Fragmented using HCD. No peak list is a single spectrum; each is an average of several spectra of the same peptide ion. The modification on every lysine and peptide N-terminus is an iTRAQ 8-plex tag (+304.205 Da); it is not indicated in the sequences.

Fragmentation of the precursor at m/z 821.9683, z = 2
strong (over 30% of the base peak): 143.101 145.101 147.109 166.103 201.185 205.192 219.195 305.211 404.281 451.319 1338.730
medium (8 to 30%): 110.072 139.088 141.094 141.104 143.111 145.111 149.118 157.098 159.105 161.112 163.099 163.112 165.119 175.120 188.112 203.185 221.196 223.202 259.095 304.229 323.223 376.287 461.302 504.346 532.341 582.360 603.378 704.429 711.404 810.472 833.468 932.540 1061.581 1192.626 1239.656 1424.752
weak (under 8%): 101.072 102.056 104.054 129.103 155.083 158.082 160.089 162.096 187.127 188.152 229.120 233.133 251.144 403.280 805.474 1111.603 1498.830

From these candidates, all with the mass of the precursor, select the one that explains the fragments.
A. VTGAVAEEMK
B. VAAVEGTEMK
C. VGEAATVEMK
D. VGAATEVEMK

D, peptide VGAATEVEMK. Count of matched b and y ions: 8 for A, 8 for B, 11 for C and 15 for D.

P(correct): 99%
What each peak is:
b1+	404.281
y1+	451.319
whole tag	305.211
b3+	532.341
b6+	833.468
y9+	1239.656
b2+	461.302
y2+	582.360
b4+	603.378
b8+	1061.581
a1+	376.287
b7+	932.540
y3+	711.404
y4+	810.472
a3+	504.346
b5+	704.429
b9+	1192.626
y7+	1111.603
imm(E)	102.056
imm(M)	104.054
a6+	805.474